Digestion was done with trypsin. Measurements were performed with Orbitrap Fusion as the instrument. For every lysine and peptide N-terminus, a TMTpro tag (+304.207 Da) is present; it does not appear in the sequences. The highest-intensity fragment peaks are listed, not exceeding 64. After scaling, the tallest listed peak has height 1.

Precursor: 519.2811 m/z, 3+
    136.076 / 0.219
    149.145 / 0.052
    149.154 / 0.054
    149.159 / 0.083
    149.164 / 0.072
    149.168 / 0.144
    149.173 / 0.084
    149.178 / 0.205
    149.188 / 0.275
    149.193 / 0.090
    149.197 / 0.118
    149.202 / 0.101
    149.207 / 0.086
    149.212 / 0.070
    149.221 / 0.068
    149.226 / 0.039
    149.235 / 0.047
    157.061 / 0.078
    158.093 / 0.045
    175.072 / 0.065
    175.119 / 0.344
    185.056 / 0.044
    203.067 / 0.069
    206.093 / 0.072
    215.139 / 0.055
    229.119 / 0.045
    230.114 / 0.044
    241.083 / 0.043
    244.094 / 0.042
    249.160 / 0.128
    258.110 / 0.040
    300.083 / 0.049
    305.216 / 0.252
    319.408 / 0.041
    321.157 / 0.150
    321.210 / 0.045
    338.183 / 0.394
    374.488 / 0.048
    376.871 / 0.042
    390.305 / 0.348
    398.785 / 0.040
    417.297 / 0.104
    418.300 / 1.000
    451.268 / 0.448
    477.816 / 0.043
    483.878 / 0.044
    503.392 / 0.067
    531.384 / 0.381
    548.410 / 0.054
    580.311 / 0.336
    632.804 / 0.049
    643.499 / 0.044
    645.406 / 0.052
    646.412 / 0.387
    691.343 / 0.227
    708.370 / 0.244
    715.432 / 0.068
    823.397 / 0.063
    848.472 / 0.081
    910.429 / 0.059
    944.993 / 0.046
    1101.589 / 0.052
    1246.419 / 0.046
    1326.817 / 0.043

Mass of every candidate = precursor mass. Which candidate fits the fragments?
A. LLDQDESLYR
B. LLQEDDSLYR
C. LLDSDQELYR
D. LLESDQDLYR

It is C, LLDSDQELYR.

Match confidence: 0.99
Peaks accounted for:
136.076  immonium Y
158.093  y1-17
175.072  internal DS-28
175.119  y1
185.056  internal DS-18
203.067  internal DS
229.119  internal LD
230.114  internal QE-28
244.094  internal DQ
258.110  internal QE
305.216  tag ion
321.157  y2-17
338.183  y2
390.305  a1
418.300  b1
451.268  y3
503.392  a2
531.384  b2
580.311  y4
646.412  b3
691.343  y5-17
708.370  y5
715.432  b4-18
823.397  y6
848.472  b5
910.429  y7